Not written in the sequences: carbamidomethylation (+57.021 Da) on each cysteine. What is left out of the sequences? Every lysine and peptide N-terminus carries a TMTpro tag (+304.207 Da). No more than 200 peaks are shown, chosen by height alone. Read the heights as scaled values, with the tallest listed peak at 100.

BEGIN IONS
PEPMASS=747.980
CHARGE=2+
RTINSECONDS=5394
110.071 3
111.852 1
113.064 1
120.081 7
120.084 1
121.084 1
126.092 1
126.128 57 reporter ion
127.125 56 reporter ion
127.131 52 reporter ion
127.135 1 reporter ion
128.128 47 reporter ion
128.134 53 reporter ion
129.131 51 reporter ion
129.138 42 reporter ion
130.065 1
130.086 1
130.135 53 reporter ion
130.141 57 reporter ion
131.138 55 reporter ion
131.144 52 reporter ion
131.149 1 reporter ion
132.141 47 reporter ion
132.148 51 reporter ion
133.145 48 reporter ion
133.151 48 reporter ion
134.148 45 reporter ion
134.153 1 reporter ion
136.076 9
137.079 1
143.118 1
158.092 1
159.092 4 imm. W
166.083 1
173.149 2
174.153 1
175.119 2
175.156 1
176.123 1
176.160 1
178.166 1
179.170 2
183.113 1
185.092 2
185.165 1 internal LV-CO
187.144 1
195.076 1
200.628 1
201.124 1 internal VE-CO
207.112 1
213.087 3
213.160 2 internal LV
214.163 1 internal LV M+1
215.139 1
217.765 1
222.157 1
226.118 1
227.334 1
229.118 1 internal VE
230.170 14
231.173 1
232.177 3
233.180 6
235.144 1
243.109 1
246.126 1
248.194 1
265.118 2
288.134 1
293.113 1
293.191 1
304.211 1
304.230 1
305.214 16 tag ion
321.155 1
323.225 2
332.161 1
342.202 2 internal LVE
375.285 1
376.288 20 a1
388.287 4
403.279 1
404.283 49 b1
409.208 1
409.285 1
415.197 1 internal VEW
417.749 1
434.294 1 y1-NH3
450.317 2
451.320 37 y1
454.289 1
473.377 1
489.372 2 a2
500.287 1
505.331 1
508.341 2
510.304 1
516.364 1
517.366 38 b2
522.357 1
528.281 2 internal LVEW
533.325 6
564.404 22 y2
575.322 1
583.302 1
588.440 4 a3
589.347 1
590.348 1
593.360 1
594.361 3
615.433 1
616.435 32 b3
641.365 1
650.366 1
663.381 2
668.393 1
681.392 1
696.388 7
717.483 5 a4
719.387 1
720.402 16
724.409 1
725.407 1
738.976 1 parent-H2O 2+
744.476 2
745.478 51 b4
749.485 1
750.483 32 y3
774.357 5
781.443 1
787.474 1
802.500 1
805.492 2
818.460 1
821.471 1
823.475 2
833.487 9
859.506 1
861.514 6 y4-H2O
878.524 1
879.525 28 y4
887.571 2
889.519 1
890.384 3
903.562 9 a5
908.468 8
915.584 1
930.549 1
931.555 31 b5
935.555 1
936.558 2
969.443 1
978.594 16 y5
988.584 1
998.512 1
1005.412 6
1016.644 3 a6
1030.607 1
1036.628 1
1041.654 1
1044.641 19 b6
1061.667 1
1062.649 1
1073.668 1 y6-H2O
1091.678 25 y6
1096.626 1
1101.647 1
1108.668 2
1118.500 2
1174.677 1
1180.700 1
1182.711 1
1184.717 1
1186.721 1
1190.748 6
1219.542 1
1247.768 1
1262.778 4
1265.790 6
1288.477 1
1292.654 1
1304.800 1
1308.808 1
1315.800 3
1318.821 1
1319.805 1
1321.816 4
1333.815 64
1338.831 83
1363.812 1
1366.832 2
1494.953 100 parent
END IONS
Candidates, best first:
- VLVEWLK | secure
PTMs: only the fixed ones
Formula: C60[13C]14H121N11[15N]4O16
Monoisotopic mass: 1493.9467 Da
Bonds covered: 6 of 6
Organism: Rattus norvegicus
Measured neutral mass: 1493.945 Da
Order not fixed by the main ion series: none

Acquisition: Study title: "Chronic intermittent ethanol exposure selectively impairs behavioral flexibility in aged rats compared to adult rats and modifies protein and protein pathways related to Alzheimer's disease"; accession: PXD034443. Sample from Rattus norvegicus. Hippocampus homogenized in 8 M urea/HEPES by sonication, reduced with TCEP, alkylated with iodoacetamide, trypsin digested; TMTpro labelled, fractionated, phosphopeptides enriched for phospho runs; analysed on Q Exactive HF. Sample conditions: material: hippocampus; time: young adult (8 weeks old at start); tmt mix: ethanol gavage and water gavage rats; fraction: 19. Protein digestion was performed with trypsin. The experiment used Q Exactive HF as its mass spectrometer.